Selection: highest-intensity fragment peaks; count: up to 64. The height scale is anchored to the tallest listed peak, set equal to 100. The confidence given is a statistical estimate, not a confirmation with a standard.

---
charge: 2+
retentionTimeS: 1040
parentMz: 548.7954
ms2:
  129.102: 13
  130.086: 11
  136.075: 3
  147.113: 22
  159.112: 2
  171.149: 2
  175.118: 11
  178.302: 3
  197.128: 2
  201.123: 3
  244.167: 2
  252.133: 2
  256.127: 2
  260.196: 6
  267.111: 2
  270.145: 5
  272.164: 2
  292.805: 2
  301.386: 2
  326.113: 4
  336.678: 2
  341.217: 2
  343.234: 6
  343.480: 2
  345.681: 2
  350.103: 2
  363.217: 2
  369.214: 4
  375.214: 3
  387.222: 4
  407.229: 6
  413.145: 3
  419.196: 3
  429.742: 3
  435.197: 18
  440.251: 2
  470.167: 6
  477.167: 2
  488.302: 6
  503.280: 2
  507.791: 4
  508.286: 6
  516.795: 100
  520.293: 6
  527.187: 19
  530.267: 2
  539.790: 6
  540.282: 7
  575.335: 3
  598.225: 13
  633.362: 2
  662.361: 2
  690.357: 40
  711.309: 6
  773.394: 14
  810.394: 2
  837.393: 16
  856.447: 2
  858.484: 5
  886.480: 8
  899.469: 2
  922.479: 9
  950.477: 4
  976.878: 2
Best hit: RAFLSDM[+15.9949]IK (near certain, 99%)
Modified residues: oxidation on M7; Elemental formula: C48H81N13O14S; Monoisotopic mass: 1095.5747 Da; Precursor mass error: +1.4 ppm; Bonds covered: 6 of 8; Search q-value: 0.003; From protein: Lipopolysaccharide-responsive and beige-like anchor protein (Lrba, Q9ESE1); Position in protein: 840-848; Measured neutral mass: 1095.576 Da
Ions assigned: 129.102 y1-H2O+; 130.086 y1-NH3+; 147.113 y1+; 260.196 y2+; 336.678 b6-H2O++; 343.234 y3-CH4SO+; 345.681 b6++; 350.103 SDM[+15.9949] internal; 375.214 b3+; 407.229 y3+; 419.196 b7++; 488.302 b4+; 516.795 parent-CH4SO++; 539.790 parent-H2O++; 540.282 parent-NH3++; 575.335 b5+; 662.361 a6+; 690.357 b6+; 773.394 b7-CH4SO+; 837.393 b7+; 886.480 b8-CH4SO+; 922.479 y8-H2O+; 950.477 b8+

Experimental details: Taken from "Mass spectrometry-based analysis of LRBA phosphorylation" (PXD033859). The sample was obtained from Mus musculus. Conditions of this sample: strain: HEK293T; extract: trypsin digest. For digestion, trypsin was used. Instrument used: Orbitrap Fusion Lumos.